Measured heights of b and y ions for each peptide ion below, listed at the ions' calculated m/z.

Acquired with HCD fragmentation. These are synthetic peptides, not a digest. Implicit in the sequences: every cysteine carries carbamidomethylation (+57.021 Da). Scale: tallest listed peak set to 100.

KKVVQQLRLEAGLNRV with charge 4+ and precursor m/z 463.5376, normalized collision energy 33
x=118.086 y=4 y1
x=129.102 y=26 b2 2+
x=194.619 y=1 y3 2+
x=228.171 y=5 b4 2+
x=251.161 y=7 y4 2+
x=257.197 y=5 b2
x=274.187 y=6 y2
x=279.672 y=2 y5 2+
x=292.200 y=5 b5 2+
x=315.190 y=2 y6 2+
x=327.550 y=1 b8 3+
x=343.205 y=1 y9 3+
x=365.245 y=1 b9 3+
x=388.230 y=100 y3
x=408.259 y=5 b10 3+
x=431.938 y=3 b11 3+
x=436.253 y=1 y8 2+
x=455.334 y=3 b4
x=466.272 y=1 y12 3+
x=490.822 y=3 b8 2+
x=501.314 y=28 y4
x=514.304 y=15 y9 2+
x=547.364 y=2 b9 2+
x=558.336 y=53 y5
x=570.846 y=50 y10 2+
x=575.016 y=5 y15 3+
x=611.885 y=20 b10 2+
x=629.373 y=19 y6
x=634.875 y=64 y11 2+
x=647.404 y=4 b11 2+
x=675.914 y=19 b12 2+
x=698.905 y=14 y12 2+
x=748.439 y=4 y13 2+
x=758.416 y=3 y7
x=797.973 y=2 y14 2+
x=871.500 y=2 y8

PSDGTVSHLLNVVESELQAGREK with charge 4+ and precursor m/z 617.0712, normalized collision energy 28
x=147.113 y=13 y1
x=185.092 y=21 b2
x=391.177 y=37 b8 2+
x=401.233 y=10 y7 2+
x=447.719 y=35 b9 2+
x=489.278 y=13 y4
x=504.261 y=16 b10 2+
x=509.270 y=10 y9 2+
x=560.315 y=28 y5
x=561.283 y=19 b11 2+
x=573.791 y=8 y10 2+
x=610.817 y=24 b12 2+
x=623.325 y=25 y11 2+
x=660.351 y=9 b13 2+
x=672.859 y=15 y12 2+
x=688.374 y=25 y6
x=722.722 y=17 y20 3+
x=724.873 y=13 b14 2+
x=729.881 y=40 y13 2+
x=761.064 y=55 y21 3+
x=768.389 y=12 b15 2+
x=786.423 y=64 y14 2+
x=790.075 y=100 y22 3+
x=832.910 y=19 b16 2+
x=842.965 y=25 y15 2+

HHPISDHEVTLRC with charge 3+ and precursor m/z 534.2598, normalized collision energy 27
x=138.066 y=1 b2 2+
x=179.048 y=5 y1
x=275.125 y=38 b2
x=335.150 y=3 y2
x=344.164 y=2 b6 2+
x=412.694 y=7 b7 2+
x=448.234 y=4 y3
x=457.729 y=9 y7 2+
x=477.215 y=15 b8 2+
x=515.243 y=1 y8 2+
x=526.749 y=4 b9 2+
x=549.281 y=13 y4
x=558.759 y=7 y9 2+
x=572.294 y=1 b5
x=577.273 y=1 b10 2+
x=615.301 y=3 y10 2+
x=648.350 y=15 y5
x=663.827 y=100 y11 2+
x=687.321 y=5 b6
x=732.357 y=12 y12 2+
x=777.392 y=9 y6
x=824.380 y=1 b7
x=914.451 y=3 y7
x=1029.478 y=1 y8
x=1116.510 y=3 y9

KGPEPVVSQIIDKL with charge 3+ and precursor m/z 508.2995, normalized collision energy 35
x=132.102 y=13 y1
x=186.124 y=1 b2
x=244.658 y=2 y4 2+
x=255.140 y=3 b5 2+
x=260.197 y=27 y2
x=301.200 y=2 y5 2+
x=304.674 y=3 b6 2+
x=354.208 y=4 b7 2+
x=375.224 y=35 y3
x=397.724 y=5 b8 2+
x=412.219 y=28 b4
x=488.308 y=47 y4
x=509.272 y=19 b5
x=601.392 y=32 y5
x=608.340 y=100 b6
x=707.409 y=42 b7
x=729.451 y=5 y6
x=794.441 y=9 b8
x=816.483 y=17 y7
x=915.551 y=5 y8
x=922.499 y=25 b9
x=1035.583 y=4 b10
x=1148.667 y=1 b11
x=1263.694 y=1 b12

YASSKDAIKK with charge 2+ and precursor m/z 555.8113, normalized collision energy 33
x=147.113 y=66 y1
x=235.108 y=71 b2
x=275.208 y=44 y2
x=438.761 y=60 y8 2+
x=474.280 y=58 y9 2+
x=723.331 y=32 b7
x=836.415 y=28 b8
x=876.515 y=100 y8
x=947.552 y=38 y9

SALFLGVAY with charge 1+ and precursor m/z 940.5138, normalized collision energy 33
x=159.076 y=9 b2
x=182.081 y=4 y1
x=253.118 y=14 y2
x=272.160 y=100 b3
x=352.187 y=1 y3
x=409.208 y=1 y4
x=419.229 y=34 b4
x=522.292 y=2 y5
x=532.313 y=7 b5
x=589.334 y=12 b6
x=669.361 y=1 y6
x=688.403 y=3 b7
x=759.440 y=1 b8